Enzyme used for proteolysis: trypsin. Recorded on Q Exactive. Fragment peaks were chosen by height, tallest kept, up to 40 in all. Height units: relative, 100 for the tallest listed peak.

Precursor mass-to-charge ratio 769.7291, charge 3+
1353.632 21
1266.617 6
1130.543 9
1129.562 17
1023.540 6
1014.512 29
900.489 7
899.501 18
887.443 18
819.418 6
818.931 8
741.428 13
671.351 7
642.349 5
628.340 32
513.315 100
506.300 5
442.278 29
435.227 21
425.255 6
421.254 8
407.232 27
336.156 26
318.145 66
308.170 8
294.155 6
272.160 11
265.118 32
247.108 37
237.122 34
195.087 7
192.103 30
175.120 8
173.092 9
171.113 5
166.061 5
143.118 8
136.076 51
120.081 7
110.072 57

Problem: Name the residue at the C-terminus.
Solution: Arginine, written R.

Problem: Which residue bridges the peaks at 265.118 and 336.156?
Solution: With a residue mass of 71.037, alanine (A) matches the gap of 71.038.

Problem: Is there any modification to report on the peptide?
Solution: Nope.

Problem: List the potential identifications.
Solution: YTAVVHGLISHDDGTIDAPIGR, very high

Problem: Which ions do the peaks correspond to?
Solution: 110.072 = imm. H, 136.076 = imm. Y, 143.118 = int AV-28, 171.113 = int AV, 173.092 = int TA, 175.120 = y1, 195.087 = int HG, 237.122 = a2, 247.108 = b2-18, 265.118 = b2, 272.160 = int TAV, 294.155 = int VHG, 308.170 = int HGL, 318.145 = b3-18, 336.156 = b3, 407.232 = a4, 421.254 = int HGLI, 425.255 = y4-17, 435.227 = b4, 442.278 = y4, 513.315 = y5, 628.340 = y6, 671.351 = b6, 741.428 = y7, 818.931 = y16^2+, 887.443 = y17^2+, 899.501 = y9, 1014.512 = y10, 1129.562 = y11, 1266.617 = y12, 1353.632 = y13

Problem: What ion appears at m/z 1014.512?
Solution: m/z 1014.512 is due to y10, that is, the last 10 residues (DGTIDAPIGR), charge 1+.

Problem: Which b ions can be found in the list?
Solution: b2, b3, b4 and b6.

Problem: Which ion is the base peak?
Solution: m/z: 513.315 | Ion: y5 | Description: the last 5 residues (APIGR), charge 1+